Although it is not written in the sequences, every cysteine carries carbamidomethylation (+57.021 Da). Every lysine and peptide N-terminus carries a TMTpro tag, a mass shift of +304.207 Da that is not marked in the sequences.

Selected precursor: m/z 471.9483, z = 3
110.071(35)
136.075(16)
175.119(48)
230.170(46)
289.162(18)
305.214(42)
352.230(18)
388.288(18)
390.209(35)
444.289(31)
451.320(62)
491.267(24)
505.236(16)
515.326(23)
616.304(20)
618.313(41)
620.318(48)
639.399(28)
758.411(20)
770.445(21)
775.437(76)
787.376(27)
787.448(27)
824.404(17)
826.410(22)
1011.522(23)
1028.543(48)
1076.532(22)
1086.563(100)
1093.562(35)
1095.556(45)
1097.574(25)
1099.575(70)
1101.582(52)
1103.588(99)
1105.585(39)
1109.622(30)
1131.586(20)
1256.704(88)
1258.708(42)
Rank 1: RAQDSTK (90%)
Molecular formula: C47[13C]14H106N14[15N]4O19
Monoisotopic mass: 1412.8233 Da
Error: -0.1 ppm
Intensity explained: 16%
Protein: Nucleolar protein 12 (Nol12, Q8BG17)
Neutral mass: 1412.823 Da
Stretches of unproven order: R1-D4, S5-T6
Identified fragments: 305.21: tag ion, 451.32: y1, 515.33: b2-NH3, 639.40: y3, 758.41: b4-NH3, 775.44: b4

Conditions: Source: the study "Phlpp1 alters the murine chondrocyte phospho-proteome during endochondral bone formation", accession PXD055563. Organism of origin: Mus musculus. Recorded for this sample: material: chondrocytes; extract: total protein (unenriched); fraction: 04. Proteins were digested with trypsin. The instrument in this experiment was Orbitrap Fusion Lumos.